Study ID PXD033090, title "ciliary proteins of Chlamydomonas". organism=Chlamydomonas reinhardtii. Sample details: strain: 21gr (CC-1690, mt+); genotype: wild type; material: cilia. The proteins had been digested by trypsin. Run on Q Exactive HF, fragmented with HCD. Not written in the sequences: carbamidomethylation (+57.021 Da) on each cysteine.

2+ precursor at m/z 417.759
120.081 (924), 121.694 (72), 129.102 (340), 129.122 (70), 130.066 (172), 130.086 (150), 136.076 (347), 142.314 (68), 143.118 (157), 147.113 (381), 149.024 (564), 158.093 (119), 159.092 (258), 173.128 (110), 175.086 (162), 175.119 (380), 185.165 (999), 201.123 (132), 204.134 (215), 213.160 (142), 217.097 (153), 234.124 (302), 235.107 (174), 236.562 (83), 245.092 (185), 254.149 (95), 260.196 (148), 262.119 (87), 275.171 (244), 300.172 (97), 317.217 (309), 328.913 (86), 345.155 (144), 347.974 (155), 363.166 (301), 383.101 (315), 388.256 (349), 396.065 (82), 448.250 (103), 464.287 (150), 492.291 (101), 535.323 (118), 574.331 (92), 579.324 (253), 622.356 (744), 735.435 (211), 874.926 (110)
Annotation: 120.081 [Imm-F]; 129.102 [y1-H2O]; 130.086 [y1-NH3]; 147.113 [y1]; 185.165 [a2]; 213.160 [b2]; 260.196 [y2]; 317.217 [y3]; 363.166 [SAFG internal]; 464.287 [y4]; 535.323 [y5]; 622.356 [y6]; 735.435 [y7]
Ranking: {"VLSAFGIK": 0.99}
PTMs: none
Elemental formula: C40H67N9O10
Theoretical neutral mass: 833.5011 Da
Intensity explained: 45%
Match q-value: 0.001
Organism: Chlamydomonas reinhardtii
Neutral mass: 833.503 Da
Residues whose order the peaks leave open: none